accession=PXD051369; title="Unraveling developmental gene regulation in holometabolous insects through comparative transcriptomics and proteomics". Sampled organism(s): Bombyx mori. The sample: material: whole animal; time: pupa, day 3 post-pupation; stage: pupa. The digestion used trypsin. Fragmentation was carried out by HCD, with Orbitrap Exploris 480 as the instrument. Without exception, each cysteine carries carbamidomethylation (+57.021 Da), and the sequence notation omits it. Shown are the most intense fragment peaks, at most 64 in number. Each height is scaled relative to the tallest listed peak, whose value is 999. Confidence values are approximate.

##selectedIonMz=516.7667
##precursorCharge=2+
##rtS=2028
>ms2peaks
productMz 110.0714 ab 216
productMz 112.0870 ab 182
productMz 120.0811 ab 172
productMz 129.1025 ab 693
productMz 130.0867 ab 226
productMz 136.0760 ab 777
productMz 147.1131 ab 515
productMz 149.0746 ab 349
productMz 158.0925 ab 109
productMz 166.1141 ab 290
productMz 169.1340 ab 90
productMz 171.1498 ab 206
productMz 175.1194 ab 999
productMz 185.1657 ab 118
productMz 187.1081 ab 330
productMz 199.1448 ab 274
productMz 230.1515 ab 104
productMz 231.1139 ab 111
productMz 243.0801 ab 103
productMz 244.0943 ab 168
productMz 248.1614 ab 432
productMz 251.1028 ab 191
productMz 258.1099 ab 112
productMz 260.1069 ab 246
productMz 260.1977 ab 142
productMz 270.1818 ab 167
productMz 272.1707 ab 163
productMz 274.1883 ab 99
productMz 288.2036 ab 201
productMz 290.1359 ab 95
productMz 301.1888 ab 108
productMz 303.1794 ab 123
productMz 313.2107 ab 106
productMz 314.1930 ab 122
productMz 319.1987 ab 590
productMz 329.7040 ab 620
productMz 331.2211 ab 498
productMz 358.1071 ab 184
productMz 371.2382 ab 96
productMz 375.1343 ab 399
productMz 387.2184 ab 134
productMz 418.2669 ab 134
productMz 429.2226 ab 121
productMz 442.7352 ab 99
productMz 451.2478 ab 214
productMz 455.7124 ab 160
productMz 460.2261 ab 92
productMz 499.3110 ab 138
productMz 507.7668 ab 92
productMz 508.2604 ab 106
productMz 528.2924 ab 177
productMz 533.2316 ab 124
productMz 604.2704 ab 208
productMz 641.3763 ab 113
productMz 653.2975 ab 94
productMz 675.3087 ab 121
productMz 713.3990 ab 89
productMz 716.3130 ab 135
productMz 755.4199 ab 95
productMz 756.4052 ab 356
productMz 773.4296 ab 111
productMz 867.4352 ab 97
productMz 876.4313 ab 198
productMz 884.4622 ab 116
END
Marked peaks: 175.12 is y1, 331.22 is y2, 329.70 is y5^2, 773.43 is y6, 387.22 is y6^2, 451.25 is y7^2, 260.11 is b2, 375.13 is b3, 158.09 is y1-17, 313.21 is y2-18, 314.19 is y2-17, 429.22 is y3-17, 528.29 is y4-17, 641.38 is y5-17, 755.42 is y6-18, 756.41 is y6-17, 884.46 is y7-17, 442.74 is y7-17^2, 243.08 is b2-17, 358.11 is b3-17, 507.77 is prec-18^2, 112.09 is immonium R-17
Hits:
1) MQDIVDRR	high, 99%
Mods: none
Elemental formula: C41H73N15O14S
Error: +0.6 ppm
Matched intensity: 37%
Backbone bonds with an ion: 5 of 7
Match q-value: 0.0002
Neutral mass: 1031.519 Da